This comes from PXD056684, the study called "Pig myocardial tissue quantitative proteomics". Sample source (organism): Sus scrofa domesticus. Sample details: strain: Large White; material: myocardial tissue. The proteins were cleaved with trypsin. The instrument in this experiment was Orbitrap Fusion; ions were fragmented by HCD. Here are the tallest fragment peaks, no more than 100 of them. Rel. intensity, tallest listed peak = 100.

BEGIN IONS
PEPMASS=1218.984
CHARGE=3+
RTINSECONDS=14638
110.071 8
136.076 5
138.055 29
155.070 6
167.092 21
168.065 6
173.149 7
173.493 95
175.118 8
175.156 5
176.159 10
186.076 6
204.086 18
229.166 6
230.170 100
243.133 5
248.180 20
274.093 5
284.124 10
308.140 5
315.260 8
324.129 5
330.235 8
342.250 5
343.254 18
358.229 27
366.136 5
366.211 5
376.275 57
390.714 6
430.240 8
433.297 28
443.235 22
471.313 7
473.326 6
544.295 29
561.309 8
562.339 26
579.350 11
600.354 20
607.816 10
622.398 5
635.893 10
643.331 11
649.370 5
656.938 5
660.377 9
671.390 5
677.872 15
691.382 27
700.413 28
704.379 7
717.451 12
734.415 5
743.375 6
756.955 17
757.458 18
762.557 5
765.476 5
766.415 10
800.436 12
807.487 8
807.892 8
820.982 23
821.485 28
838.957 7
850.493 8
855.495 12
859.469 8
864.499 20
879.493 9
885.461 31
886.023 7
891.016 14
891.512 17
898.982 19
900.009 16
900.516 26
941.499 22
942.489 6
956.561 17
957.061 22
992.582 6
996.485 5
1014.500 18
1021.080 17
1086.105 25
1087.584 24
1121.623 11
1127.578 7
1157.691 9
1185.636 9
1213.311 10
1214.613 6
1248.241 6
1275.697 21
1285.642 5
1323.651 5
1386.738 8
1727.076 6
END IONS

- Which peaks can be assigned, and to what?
  376.275  y1
433.297  y2
562.339  y3
691.382  y4
885.461  y5
443.235  y5^2
1014.500  y6
1127.578  y7
1214.613  y8
607.816  y8^2
643.331  y9^2
743.375  y11^2
807.892  y12^2
358.229  b1
471.313  b2
600.354  b3
671.390  b4
800.436  b5
1157.691  b6
579.350  b6^2
635.893  b7^2
700.413  b8^2
756.955  b9^2
820.982  b10^2
864.499  b11^2
956.561  b13^2
1021.080  b14^2
1185.636  b17^2
996.485  y6-18
855.495  b11-18^2
891.016  b12-18^2
891.512  b12-17^2
330.235  a1
1213.311  parent-17^3
243.133  int(LE)
324.129  int(EH(+57.02))
110.071  immonium H
230.170  intact tag
757.458  b9^2 M+1
821.485  b10^2 M+1
957.061  b13^2 M+1

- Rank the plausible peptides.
  * (+229.16)-QLEAEK(+229.16)LELQSALEEAEASLEH(+57.02)EEGK(+229.16) (fairly high)

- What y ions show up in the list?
  y1, y2, y3, y4, y5, y6, y7, y8, y9, y11 and y12.

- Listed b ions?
  b1, b2, b3, b4, b5, b6, b7, b8, b9, b10, b11, b13, b14 and b17.

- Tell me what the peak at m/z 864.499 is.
  The ion at m/z 864.499 is b11^2, corresponding to the first 11 residues (QLEAEKLELQS), charge 2+.

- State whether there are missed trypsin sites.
  Cleavage was missed after K6, for a total of 1.